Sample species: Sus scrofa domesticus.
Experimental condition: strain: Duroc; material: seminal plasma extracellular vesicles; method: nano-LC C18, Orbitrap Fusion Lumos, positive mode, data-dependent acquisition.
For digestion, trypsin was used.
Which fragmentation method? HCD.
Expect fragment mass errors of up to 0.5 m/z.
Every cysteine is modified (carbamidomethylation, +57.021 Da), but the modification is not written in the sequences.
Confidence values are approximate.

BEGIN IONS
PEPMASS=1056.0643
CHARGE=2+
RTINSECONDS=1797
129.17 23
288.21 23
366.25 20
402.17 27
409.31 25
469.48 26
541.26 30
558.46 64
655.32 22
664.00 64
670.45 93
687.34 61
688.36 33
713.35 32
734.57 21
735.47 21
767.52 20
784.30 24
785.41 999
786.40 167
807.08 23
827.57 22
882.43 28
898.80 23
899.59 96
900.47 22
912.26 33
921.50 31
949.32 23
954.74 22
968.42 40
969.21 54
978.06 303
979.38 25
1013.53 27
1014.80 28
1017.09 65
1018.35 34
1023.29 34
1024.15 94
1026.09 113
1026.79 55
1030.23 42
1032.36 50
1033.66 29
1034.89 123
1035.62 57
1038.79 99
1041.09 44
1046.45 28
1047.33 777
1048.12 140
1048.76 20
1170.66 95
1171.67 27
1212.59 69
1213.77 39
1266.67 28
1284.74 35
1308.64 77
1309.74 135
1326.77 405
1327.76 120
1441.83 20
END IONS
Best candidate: IIRSAEDPSQDIVERNIR
Est. probability: 0.99
Calculated mass: 2110.1131 Da
Precursor mass error: +0.5 ppm
Bond coverage: 7 of 17
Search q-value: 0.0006
Observed mass: 2110.114 Da
Order not shown by the fragments: I1-E6, P8-D11, I12-V13, I17-R18
Assignments: 288.21 is y2, 366.25 is b3-NH3, 402.17 is y3, 558.46 is y4, 670.45 is b6, 687.34 is y5, 688.36 is y5 M+1, 767.52 is b7-H2O, 785.41 is b7, 899.59 is y7, 900.47 is y7 M+1, 1047.33 is parent-H2O++, 1309.74 is y11-NH3, 1326.77 is y11, 1327.76 is y11 M+1, 1441.83 is y12